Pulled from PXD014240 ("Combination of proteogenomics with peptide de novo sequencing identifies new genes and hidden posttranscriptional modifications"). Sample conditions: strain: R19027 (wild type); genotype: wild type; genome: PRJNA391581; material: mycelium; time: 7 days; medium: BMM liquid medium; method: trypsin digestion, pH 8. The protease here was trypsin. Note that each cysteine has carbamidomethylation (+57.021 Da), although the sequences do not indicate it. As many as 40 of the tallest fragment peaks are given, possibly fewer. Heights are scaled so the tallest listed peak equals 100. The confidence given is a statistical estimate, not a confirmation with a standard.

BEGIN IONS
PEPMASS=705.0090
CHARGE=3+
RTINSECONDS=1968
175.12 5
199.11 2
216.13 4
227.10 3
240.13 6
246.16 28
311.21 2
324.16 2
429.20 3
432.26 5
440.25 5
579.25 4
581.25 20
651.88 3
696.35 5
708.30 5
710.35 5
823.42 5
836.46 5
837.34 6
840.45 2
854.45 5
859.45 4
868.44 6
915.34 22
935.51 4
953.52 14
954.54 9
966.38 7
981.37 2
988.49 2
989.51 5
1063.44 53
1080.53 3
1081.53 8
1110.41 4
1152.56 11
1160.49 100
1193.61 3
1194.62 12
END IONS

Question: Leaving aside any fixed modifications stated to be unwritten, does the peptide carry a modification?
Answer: No, nothing to report.

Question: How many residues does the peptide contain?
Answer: It contains 19 residues.

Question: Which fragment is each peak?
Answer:
y1	175.12
internal-TP	199.11
internal-PE	227.10
y2	246.16
internal-PPE	324.16
internal-PETT	429.20
y5	579.25
y6	708.30
b8-H2O	836.46
y7	837.34
b8	854.45
b9-H2O	935.51
b9	953.52
y8	966.38
y9	1063.44
y10	1160.49

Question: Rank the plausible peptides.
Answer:
1. IKPETTPSVPPEEESMDAR (99%)
Probably co-isolated: SKLQEIYDSGIR, 2+, precursor 704.87. Ions: b2 216.13, y4 432.26, y6 710.35, y9 1080.53, y10 1193.61